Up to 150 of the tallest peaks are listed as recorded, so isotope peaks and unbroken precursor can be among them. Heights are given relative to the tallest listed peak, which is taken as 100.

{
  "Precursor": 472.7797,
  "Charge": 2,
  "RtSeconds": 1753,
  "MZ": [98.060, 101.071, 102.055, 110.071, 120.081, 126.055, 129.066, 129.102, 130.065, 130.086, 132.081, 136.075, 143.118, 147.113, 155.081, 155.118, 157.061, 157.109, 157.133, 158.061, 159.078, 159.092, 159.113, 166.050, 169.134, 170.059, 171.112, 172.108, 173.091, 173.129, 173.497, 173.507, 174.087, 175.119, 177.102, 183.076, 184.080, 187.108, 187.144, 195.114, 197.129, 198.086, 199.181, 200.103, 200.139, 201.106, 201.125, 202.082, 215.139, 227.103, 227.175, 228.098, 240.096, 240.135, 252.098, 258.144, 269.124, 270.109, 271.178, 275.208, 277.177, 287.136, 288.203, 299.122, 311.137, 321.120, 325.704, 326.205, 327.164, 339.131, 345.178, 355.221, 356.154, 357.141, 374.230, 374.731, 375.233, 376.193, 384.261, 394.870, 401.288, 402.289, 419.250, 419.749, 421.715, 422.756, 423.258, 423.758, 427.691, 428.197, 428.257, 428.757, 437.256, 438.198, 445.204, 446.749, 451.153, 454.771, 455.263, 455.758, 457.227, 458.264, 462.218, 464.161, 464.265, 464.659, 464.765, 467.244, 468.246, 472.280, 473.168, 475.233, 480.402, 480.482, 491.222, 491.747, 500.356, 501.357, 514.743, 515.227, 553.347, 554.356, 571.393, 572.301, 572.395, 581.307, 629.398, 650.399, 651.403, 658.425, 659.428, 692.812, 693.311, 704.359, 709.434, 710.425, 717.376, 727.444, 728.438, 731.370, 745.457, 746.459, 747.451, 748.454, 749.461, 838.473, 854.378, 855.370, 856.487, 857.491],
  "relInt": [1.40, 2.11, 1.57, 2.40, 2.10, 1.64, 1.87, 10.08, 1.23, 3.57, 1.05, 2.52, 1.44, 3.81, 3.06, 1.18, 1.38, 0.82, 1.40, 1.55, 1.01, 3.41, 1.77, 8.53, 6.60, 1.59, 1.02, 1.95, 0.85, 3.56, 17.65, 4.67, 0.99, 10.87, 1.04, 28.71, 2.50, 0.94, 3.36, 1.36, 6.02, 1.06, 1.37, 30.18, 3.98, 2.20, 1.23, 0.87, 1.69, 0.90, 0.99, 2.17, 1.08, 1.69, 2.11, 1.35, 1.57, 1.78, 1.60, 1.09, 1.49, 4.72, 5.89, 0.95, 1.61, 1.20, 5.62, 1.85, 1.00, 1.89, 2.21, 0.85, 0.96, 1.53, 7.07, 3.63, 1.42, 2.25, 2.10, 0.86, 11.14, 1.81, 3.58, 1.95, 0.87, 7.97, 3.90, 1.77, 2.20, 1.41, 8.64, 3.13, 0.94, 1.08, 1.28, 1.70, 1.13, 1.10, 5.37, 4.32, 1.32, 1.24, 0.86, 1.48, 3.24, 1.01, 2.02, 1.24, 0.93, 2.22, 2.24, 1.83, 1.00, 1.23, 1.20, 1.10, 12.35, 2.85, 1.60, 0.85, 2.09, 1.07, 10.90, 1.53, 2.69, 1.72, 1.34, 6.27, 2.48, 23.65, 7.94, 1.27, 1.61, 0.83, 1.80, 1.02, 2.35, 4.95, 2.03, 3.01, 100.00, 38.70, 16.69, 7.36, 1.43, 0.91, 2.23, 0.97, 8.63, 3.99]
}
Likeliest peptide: AQSSAVLLR, probability 99%
Elemental formula: C40H73N13O13; Monoisotopic mass: 943.5451 Da; Bond coverage: 7 of 8; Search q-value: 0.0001; Precursor neutral mass: 943.545 Da
Peaks accounted for: 101.071 imm. Q | 143.118 internal-AV-28 | 157.109 y1-18 | 159.078 internal-SA | 171.112 internal-AV | 172.108 a2 | 175.119 y1 | 183.076 b2-17 | 184.080 b2-17 isotope | 199.181 internal-LL-28 | 200.103 b2 | 201.106 b2 isotope | 227.175 internal-LL | 240.135 internal-SAV-18 | 258.144 internal-SAV | 269.124 b3-18 | 270.109 b3-17 | 271.178 y2-17 | 287.136 b3 | 288.203 y2 | 345.178 internal-SSAV | 356.154 b4-18 | 357.141 b4-17 | 384.261 y3-17 | 401.288 y3 | 402.289 y3 isotope | 428.257 y8-18(2+) | 428.757 y8-18(2+) isotope | 445.204 b5 | 464.265 p-17(2+) | 464.765 p-17(2+) isotope | 500.356 y4 | 501.357 y4 isotope | 571.393 y5 | 572.395 y5 isotope | 658.425 y6 | 659.428 y6 isotope | 727.444 y7-18 | 745.457 y7 | 746.459 y7 isotope | 856.487 y8-17 | 857.491 y8-17 isotope

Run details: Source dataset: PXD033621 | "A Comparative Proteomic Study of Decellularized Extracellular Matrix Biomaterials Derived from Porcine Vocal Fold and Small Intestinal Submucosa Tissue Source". The sample is from Sus scrofa. Sample details: material: vocal fold; treatment: native (not decellularized). The sample was digested using trypsin. Instrument = Orbitrap Fusion.